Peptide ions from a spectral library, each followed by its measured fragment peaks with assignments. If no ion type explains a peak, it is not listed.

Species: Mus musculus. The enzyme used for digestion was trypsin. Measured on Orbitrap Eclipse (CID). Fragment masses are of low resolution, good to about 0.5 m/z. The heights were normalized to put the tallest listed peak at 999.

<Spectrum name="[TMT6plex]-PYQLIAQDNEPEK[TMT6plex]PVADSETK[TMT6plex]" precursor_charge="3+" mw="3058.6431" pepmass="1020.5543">
<mz_array>477.34 618.32 619.49 693.39 694.32 717.05 731.37 830.25 844.36 845.35 879.33 885.59 894.74 915.57 916.67 951.69 993.39 1009.07 1043.50 1073.45 1075.44 1108.80 1158.65 1159.62 1165.04 1184.49 1292.52 1401.60 1402.60</mz_array>
<intensity_array>92 129 57 424 82 249 130 999 202 137 81 49 119 150 48 590 627 57 47 93 399 290 223 174 96 577 87 219 170</intensity_array>
<ann>"y2" "b3" "b3 13C" "y4" "y4 13C" "y9 2+" "b4" "y11 2+" "b5" "b5 13C" "y6" "y12-H2O 2+" "y12 2+" "b6" "b6 13C" "y13 2+" "b13 2+" "y14 2+" "b7" "y15 2+" "y8" "y16 2+" "b8" "b8 13C" "y17 2+" "b17 2+" "b19 2+" "b10" "b10 13C"</ann>
</Spectrum>
Certainty: almost certain

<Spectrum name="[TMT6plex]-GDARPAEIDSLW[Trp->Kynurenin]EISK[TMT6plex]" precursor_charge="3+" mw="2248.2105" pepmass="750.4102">
<mz_array>376.47 402.35 463.35 464.23 520.46 576.41 578.01 621.44 629.32 677.99 705.37 773.28 837.73 877.49 894.22 909.43 924.43 937.87 1039.48 1095.49 1096.59</mz_array>
<intensity_array>75 388 273 79 39 219 999 72 27 127 149 204 572 26 256 23 333 99 43 258 161</intensity_array>
<ann>"y1" "b2" "y2" "y2 13C" "b8 2+" "y3" "b9 2+" "b10 2+" "b4" "b11 2+" "y4" "b12 2+" "b13 2+" "y5-H2O" "b14 2+" "b7-NH3" "y14 2+" "b15 2+" "b8" "y7" "y7 13C"</ann>
</Spectrum>
Certainty: highly likely